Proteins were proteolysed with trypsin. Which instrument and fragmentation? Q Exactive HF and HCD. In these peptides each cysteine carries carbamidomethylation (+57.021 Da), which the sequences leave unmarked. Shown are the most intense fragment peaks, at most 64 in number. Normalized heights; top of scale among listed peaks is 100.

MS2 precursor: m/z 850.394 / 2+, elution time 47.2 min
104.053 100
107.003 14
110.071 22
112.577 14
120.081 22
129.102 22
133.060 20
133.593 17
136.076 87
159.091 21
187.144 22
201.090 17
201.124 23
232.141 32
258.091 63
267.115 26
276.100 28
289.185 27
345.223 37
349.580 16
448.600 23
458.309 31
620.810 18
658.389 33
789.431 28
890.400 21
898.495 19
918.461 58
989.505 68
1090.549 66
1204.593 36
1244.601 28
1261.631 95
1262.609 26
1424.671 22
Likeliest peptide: GSMYGNTAEMAEILGR
Chance of being right: 99%
Modifications: none
Formula: C70H114N20O25S2
Theoretical neutral mass: 1698.7705 Da
Intensity explained: 67%
Cleavages seen: 11 of 15
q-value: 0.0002
Measured neutral mass: 1698.773 Da
Order not fixed by the main ion series: G1-M3, A11-E12, G15-R16
Fragment matches:
imm M	104.053
y(12)	1261.631
imm Y	136.076
y(9)	989.505
y(10)	1090.549
b(3)-H2O	258.091
y(8)	918.461
y(3)	345.223
y(11)	1204.593
y(6)	658.389
y(2)	232.141
y(4)	458.309
y(7)	789.431
y(12)-NH3	1244.601
b(3)	276.100
y(13)	1424.671